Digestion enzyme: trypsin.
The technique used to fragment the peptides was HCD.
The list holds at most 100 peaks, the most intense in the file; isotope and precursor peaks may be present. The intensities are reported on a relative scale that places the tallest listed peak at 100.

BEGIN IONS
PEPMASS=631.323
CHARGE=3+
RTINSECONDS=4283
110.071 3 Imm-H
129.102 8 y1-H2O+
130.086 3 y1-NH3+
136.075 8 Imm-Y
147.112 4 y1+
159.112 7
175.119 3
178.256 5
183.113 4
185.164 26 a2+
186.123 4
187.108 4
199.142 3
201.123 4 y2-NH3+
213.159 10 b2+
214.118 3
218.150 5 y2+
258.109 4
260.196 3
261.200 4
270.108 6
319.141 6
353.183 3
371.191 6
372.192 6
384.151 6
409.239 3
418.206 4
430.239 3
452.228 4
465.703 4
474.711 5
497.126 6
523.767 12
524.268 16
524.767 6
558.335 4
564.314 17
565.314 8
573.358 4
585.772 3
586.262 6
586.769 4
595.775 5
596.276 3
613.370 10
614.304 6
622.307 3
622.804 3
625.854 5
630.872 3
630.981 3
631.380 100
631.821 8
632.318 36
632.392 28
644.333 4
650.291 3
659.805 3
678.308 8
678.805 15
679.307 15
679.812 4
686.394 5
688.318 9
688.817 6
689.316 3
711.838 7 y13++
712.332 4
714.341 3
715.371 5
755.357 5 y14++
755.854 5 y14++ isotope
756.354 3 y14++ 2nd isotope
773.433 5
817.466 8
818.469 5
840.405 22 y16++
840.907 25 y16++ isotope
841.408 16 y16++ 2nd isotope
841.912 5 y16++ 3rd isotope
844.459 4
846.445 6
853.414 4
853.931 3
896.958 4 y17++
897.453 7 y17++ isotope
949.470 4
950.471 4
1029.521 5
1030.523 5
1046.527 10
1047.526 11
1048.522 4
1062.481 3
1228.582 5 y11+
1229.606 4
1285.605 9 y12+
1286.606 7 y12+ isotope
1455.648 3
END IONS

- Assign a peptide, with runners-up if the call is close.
  VIAVSHGPSGSNYEYLAK (confidence 0.99)